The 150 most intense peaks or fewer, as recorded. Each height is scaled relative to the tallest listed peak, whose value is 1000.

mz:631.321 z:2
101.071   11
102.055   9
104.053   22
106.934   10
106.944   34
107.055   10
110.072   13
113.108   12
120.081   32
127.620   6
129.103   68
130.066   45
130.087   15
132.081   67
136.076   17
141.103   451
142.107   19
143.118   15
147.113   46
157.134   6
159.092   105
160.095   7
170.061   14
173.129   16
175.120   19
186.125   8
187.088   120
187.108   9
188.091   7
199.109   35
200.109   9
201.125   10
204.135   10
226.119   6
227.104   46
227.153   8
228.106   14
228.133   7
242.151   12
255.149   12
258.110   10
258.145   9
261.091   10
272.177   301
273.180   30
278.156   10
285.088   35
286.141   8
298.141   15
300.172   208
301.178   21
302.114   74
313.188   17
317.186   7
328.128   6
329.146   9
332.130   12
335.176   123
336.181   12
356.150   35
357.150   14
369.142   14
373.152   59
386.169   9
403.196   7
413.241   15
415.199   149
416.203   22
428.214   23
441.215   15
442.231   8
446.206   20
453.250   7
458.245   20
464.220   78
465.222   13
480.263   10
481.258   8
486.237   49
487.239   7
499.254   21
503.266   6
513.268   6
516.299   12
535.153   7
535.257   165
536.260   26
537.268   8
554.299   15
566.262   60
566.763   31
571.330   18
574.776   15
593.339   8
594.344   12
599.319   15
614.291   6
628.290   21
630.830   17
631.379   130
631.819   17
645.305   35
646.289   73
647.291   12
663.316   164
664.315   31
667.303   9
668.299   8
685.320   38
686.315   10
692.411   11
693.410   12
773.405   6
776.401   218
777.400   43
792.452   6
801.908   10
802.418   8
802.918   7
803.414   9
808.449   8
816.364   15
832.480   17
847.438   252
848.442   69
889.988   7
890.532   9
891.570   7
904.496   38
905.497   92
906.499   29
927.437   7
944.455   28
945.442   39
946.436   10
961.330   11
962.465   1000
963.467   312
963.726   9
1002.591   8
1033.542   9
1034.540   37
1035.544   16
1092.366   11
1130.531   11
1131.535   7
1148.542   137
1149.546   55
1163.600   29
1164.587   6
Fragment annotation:
y1 +K: 147.113
y2 +M: 278.156
y3 +G: 335.176
y4 +E: 464.220
y5 +A: 535.257
y6 +Q: 663.316
y7 +L: 776.401
y8 +A: 847.438
y9 +D: 962.465
y10 +W: 1148.542
y10++: 574.776
b2 +LW: 300.172
b3 +D: 415.199
b4 +A: 486.237
b5 +L: 599.319
y1-H2O: 129.103
y1-NH3: 130.087
y4-H2O: 446.206
y6-H2O: 645.305
y6-NH3: 646.289
y9-H2O: 944.455
y9-NH3: 945.442
y10-H2O: 1130.531
y10-NH3++: 566.262
a2: 272.177
a4: 458.245
a5: 571.330
LQ internal: 242.151
AEG internal: 258.110
WD internal: 302.114
ALQ internal: 313.188
QAE internal: 329.146
WDA internal: 373.152
QAEG internal: 386.169
DALQ internal: 428.214
LQAE internal: 442.231
immonium Q: 101.071
immonium E: 102.055
immonium M: 104.053
immonium W: 159.092
immonium W isotope: 160.095
a2 isotope: 273.180
b2 isotope: 301.178
y3 isotope: 336.181
b3 isotope: 416.203
y4 isotope: 465.222
b4 isotope: 487.239
y5 isotope: 536.260
y5 2nd isotope: 537.268
y10-NH3++ isotope: 566.763
y6-NH3 isotope: 647.291
y6 isotope: 664.315
y7 isotope: 777.400
y8 isotope: 848.442
y9 isotope: 963.467
y10-H2O isotope: 1131.535
y10 isotope: 1149.546
Rank 1: LWDALQAEGMK
Match confidence: 99%
Mods: none
Theoretical neutral mass: 1260.6173 Da
Matched intensity: 68%
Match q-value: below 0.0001
Species: Nitratidesulfovibrio vulgaris
Residues whose order the peaks leave open: none

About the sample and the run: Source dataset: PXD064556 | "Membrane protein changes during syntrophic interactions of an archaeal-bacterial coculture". Organisms in this study: Nitratidesulfovibrio vulgaris str. Hildenborough and Methanococcus maripaludis S2. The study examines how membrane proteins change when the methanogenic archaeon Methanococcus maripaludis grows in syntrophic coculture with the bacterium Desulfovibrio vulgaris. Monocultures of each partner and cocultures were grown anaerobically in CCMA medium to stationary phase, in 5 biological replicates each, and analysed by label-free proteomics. Conditions of this sample: material: whole cells; medium: CCMA medium, anaerobic, 37 °C; time: stationary phase. Cleaved with trypsin. Precursors were fragmented using HCD; instrument: Orbitrap Exploris 480.